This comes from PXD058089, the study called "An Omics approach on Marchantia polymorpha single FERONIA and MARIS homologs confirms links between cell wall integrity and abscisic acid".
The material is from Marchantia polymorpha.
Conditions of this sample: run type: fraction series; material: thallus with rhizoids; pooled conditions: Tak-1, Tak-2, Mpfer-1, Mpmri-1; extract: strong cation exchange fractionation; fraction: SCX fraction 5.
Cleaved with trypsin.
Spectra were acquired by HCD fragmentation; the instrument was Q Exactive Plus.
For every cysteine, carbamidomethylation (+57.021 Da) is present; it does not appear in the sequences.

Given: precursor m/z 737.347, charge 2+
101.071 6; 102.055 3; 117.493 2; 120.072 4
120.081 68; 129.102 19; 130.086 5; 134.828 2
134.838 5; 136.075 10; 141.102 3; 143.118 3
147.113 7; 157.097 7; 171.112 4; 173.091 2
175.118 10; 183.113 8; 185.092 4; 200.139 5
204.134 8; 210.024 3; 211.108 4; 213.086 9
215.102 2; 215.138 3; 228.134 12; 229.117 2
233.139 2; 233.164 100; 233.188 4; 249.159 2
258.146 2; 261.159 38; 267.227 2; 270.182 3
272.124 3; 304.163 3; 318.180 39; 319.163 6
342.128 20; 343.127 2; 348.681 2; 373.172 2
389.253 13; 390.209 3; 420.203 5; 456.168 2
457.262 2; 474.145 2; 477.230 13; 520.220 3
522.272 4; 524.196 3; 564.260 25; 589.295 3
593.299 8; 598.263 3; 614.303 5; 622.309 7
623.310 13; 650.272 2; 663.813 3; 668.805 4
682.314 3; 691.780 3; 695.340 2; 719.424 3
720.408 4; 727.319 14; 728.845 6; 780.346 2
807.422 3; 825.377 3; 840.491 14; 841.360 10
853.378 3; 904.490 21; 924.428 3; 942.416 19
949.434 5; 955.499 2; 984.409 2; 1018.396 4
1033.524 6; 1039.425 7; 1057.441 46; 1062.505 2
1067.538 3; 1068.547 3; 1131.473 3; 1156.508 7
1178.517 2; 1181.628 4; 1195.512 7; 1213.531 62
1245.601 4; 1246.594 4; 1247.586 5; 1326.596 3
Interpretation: FLGVDTNYSGTDGK [99%]
PTMs: none; Calculated monoisotopic mass: 1472.6783 Da; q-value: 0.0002; Measured neutral mass: 1472.679 Da
Peak assignments: 120.081 -> Imm-F, 129.102 -> y1-H2O, 130.086 -> y1-NH3, 136.075 -> Imm-Y, 143.118 -> LG-CO internal, 147.113 -> y1, 157.097 -> GV internal, 171.112 -> LG internal, 204.134 -> y2, 215.102 -> VD internal, 233.164 -> a2, 261.159 -> b2, 270.182 -> LGV internal, 272.124 -> GVD internal, 318.180 -> b3, 319.163 -> y3, 373.172 -> GVDT internal, 420.203 -> y4, 477.230 -> y5, 520.220 -> y10-H2O++, 564.260 -> y6, 598.263 -> y12-H2O++, 663.813 -> y13++, 727.319 -> y7, 841.360 -> y8, 942.416 -> y9, 1039.425 -> y10-H2O, 1057.441 -> y10, 1156.508 -> y11, 1195.512 -> y12-H2O, 1213.531 -> y12